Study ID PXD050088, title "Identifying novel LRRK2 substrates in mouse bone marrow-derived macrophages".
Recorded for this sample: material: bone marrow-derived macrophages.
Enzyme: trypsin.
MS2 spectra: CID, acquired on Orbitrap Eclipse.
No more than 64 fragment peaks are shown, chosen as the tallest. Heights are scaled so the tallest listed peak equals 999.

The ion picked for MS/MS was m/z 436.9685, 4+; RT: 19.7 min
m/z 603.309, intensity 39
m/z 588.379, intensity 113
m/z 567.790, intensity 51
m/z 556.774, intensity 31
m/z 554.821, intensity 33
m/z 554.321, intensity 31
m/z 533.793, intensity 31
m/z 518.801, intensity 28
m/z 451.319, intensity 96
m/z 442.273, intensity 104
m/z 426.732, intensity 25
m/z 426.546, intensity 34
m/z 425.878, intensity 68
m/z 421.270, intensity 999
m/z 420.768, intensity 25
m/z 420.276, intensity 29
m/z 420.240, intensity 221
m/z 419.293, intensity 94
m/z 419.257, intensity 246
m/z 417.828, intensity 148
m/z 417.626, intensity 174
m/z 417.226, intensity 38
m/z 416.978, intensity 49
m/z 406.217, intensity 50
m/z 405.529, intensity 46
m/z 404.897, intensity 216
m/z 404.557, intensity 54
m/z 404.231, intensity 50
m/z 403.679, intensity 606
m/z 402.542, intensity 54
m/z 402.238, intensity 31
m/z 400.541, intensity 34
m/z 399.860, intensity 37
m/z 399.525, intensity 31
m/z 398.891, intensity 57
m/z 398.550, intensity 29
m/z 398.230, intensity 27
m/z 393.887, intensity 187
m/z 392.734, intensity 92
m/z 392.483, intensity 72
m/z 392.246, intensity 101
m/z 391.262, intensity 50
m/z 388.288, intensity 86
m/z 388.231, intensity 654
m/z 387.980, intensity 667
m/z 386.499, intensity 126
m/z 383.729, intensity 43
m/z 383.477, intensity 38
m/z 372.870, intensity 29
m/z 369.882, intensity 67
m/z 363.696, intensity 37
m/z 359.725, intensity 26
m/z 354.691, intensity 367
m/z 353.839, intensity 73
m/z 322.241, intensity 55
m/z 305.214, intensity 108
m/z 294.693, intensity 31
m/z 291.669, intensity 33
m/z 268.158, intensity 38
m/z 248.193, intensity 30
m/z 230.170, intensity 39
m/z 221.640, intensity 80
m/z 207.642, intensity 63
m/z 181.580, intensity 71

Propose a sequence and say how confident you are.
{"[+304.2071]-HAS[+79.9663]GS[+79.9663]PRHK[+304.2071]": "near certain, 99%"}

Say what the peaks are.
421.270,y4^2+
403.679,b5-H3PO4^2+
386.499,b7^3+
588.379,y2
305.214,intact tag
442.273,b1
451.319,y1
221.640,b1^2+
567.790,y7-H3PO4^2+
603.309,y8-H3PO4^2+
291.669,b3-H3PO4^2+
294.693,y2^2+

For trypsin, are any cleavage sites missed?
1, on the C-terminal side of R7.

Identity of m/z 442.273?
At m/z 442.273: b1, corresponding to the first residue (H), charge 1+.

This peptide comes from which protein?
CDK5 and ABL1 enzyme substrate 2 (Cables2, Q8K3M5), residues 146 to 154.

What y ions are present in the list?
y1, y2 and y4.